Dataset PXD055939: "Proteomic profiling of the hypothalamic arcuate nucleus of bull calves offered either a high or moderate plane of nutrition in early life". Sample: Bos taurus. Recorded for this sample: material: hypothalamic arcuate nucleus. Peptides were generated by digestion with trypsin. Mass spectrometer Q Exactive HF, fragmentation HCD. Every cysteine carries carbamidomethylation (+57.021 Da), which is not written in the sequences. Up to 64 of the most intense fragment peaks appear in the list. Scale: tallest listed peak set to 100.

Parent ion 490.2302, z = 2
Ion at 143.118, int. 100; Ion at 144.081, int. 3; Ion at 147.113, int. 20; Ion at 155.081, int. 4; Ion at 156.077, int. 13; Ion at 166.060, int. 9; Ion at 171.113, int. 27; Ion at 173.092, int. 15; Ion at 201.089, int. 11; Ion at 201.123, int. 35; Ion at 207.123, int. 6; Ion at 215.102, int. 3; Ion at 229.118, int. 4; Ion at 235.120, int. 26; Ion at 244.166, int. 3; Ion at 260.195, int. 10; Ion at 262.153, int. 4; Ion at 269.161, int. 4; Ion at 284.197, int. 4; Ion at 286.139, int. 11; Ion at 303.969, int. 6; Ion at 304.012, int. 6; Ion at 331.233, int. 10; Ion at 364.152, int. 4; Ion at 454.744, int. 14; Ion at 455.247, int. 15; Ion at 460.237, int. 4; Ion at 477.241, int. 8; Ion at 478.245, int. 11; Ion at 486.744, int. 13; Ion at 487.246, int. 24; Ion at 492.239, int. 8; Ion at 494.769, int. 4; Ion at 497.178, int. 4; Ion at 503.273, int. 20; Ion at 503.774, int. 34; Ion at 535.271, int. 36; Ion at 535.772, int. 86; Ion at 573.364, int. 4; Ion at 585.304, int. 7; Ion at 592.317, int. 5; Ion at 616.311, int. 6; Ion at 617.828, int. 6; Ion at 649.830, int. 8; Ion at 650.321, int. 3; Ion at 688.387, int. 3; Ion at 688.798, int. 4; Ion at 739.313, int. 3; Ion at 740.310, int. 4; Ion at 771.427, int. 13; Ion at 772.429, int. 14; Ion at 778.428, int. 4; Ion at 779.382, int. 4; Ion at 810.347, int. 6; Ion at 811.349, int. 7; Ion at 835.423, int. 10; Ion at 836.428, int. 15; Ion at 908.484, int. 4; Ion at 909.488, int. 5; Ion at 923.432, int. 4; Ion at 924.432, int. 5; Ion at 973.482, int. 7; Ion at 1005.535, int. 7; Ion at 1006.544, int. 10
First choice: AEYAEFLH
Est. probability: 25%
Neutral mass: 978.446 Da
Ions assigned:
Ion at 143.118, int. 100 (none); Ion at 144.081, int. 3 (none); Ion at 147.113, int. 20 (none); Ion at 155.081, int. 4 (none); Ion at 156.077, int. 13 (y1); Ion at 166.060, int. 9 (none); Ion at 171.113, int. 27 (none); Ion at 173.092, int. 15 (a2); Ion at 201.089, int. 11 (b2); Ion at 201.123, int. 35 (none); Ion at 207.123, int. 6 (none); Ion at 215.102, int. 3 (none); Ion at 229.118, int. 4 (none); Ion at 235.120, int. 26 (none); Ion at 244.166, int. 3 (none); Ion at 260.195, int. 10 (none); Ion at 262.153, int. 4 (none); Ion at 269.161, int. 4 (y2); Ion at 284.197, int. 4 (none); Ion at 286.139, int. 11 (none); Ion at 303.969, int. 6 (none); Ion at 304.012, int. 6 (none); Ion at 331.233, int. 10 (none); Ion at 364.152, int. 4 (b3); Ion at 454.744, int. 14 (none); Ion at 455.247, int. 15 (none); Ion at 460.237, int. 4 (none); Ion at 477.241, int. 8 (none); Ion at 478.245, int. 11 (none); Ion at 486.744, int. 13 (none); Ion at 487.246, int. 24 (none); Ion at 492.239, int. 8 (none); Ion at 494.769, int. 4 (none); Ion at 497.178, int. 4 (none); Ion at 503.273, int. 20 (none); Ion at 503.774, int. 34 (none); Ion at 535.271, int. 36 (none); Ion at 535.772, int. 86 (none); Ion at 573.364, int. 4 (none); Ion at 585.304, int. 7 (none); Ion at 592.317, int. 5 (none); Ion at 616.311, int. 6 (y5); Ion at 617.828, int. 6 (none); Ion at 649.830, int. 8 (none); Ion at 650.321, int. 3 (none); Ion at 688.387, int. 3 (none); Ion at 688.798, int. 4 (none); Ion at 739.313, int. 3 (none); Ion at 740.310, int. 4 (none); Ion at 771.427, int. 13 (none); Ion at 772.429, int. 14 (none); Ion at 778.428, int. 4 (none); Ion at 779.382, int. 4 (y6); Ion at 810.347, int. 6 (none); Ion at 811.349, int. 7 (none); Ion at 835.423, int. 10 (none); Ion at 836.428, int. 15 (none); Ion at 908.484, int. 4 (none); Ion at 909.488, int. 5 (none); Ion at 923.432, int. 4 (none); Ion at 924.432, int. 5 (none); Ion at 973.482, int. 7 (none); Ion at 1005.535, int. 7 (none); Ion at 1006.544, int. 10 (none)